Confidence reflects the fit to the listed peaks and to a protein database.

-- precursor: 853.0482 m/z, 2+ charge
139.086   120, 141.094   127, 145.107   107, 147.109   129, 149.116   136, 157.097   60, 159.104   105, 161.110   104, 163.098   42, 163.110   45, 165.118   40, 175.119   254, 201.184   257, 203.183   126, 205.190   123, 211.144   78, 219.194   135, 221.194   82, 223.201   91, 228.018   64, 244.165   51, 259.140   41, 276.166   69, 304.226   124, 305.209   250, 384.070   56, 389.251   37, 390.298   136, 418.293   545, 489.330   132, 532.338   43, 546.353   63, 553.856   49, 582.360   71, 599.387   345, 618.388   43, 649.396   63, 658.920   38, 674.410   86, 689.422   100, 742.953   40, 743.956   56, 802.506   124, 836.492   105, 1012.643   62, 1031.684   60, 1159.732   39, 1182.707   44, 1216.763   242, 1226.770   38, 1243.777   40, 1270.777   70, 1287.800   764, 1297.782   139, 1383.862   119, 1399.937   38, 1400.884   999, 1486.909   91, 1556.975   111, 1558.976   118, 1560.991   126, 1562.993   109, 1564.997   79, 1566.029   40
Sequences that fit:
  (+304.21)-IAGQK(+304.21)PLITR | 99%
Modifications: an iTRAQ 8-plex tag on the N-terminus and an iTRAQ 8-plex tag on K5; Intensity explained: 42%; Cleavages seen: 8 of 9; Source protein: Large ribosomal subunit protein uL5c (rpl5, A0T0J1); Position in protein: 78-87; Stretches of unproven order: P6-L7
Explained peaks: y1 175.119; y2 276.166; y3 389.251; y5 599.387; y6 1031.684; y7 1159.732; y8 1216.763; y9 1287.800; b1 418.293; b2 489.330; b3 546.353; b4 674.410; b5(2+) 553.856; b7(2+) 658.920; y2-NH3 259.140; y5-NH3 582.360; y9-NH3 1270.777; a1 390.298; int GQK(+304.21) 618.388; int AGQK(+304.21) 689.422; cleaved tag 305.209

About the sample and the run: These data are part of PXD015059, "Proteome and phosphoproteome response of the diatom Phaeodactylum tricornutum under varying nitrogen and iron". The sample originates from Phaeodactylum tricornutum. The sample: material: cells. Digested with trypsin. The instrument used was LTQ Orbitrap Velos.